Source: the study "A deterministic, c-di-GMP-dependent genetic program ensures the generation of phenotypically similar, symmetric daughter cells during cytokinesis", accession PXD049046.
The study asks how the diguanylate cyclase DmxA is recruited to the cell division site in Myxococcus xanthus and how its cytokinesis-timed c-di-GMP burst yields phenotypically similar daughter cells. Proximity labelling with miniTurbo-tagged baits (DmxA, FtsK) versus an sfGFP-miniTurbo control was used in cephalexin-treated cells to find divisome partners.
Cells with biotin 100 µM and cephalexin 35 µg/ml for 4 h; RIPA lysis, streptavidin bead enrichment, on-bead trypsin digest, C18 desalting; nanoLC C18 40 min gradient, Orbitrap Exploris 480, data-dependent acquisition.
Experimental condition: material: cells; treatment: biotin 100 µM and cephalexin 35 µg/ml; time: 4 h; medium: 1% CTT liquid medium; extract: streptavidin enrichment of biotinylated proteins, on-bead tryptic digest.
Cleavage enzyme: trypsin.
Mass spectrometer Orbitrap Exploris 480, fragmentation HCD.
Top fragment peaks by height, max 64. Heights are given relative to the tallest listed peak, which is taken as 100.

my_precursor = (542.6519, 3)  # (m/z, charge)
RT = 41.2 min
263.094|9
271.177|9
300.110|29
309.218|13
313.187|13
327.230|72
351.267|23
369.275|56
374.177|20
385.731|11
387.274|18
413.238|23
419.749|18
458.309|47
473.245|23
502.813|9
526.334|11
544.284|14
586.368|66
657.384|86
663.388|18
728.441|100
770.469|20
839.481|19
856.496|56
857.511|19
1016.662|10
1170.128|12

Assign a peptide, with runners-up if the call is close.
MIEVIAIQAAQAVLR
Estimated probability: 99%

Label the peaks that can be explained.
387.274 is y3+, 458.309 is y4+, 586.368 is y5+, 728.441 is y7+, 856.496 is y8+, 374.177 is b3+, 473.245 is b4+, 271.177 is y2-NH3+, 839.481 is y8-NH3+, 313.187 is int AIQ, 413.238 is int EVIA

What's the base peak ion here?
m/z 728.441 corresponds to y7+, i.e. the last 7 residues (AAQAVLR), charge 1+.

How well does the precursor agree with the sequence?
That is an error of +0.3 ppm, since the calculated m/z is 542.6518.

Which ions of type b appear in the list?
b3 and b4.

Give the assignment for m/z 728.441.
m/z 728.441 is labelled y7+, which refers to the last 7 residues (AAQAVLR), charge 1+.